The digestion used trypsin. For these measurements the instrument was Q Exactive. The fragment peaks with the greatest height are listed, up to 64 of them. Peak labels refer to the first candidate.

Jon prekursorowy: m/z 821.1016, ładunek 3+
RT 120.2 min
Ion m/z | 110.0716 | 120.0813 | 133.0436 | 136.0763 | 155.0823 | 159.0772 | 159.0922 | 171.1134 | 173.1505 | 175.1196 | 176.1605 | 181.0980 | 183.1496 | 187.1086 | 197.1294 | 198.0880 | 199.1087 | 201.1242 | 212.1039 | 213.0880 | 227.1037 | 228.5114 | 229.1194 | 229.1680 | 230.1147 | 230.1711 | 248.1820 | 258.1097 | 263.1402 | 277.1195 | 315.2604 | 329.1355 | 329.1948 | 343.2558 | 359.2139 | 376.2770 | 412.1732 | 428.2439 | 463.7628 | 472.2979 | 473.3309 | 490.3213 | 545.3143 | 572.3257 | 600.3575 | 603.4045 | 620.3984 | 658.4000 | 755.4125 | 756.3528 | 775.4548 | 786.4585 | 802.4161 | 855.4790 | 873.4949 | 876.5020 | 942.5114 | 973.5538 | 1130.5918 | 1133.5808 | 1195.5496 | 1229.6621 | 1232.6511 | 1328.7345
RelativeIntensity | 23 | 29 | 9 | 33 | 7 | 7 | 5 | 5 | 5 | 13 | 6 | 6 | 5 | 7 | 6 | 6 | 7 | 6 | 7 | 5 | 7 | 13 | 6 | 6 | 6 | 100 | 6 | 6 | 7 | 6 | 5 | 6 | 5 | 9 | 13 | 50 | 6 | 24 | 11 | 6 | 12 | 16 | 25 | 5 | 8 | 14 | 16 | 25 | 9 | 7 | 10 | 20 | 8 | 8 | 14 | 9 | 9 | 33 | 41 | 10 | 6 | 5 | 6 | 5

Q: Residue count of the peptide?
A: Residues: 19.

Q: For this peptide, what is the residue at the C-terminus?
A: K, lysine.

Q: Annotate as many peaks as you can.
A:
y1	376.2770
y2	490.3213
y3	603.4045
y5	775.4548
y6	876.5020
y7	973.5538
y8	1133.5808
y9	1232.6511
b1	343.2558
b3	545.3143
b4	658.4000
b5	786.4585
b6	873.4949
b9	1130.5918
b10	1229.6621
b11	1328.7345
b6-18	855.4790
a1	315.2604
SAA-18 internal	212.1039
SAA internal	230.1147
AAD internal	258.1097
immonium C(cam)	133.0436
whole tag	230.1711

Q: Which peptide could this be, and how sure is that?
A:
#1 [TMT6plex]-LSDLQSAADVVC[Carbamidomethyl]PTGDLNK[TMT6plex]	near certain, 99%

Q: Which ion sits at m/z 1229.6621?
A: The peak at m/z 1229.6621 is assigned to b10, which represents the first 10 residues (LSDLQSAADV), charge 1+.

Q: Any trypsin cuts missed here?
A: No.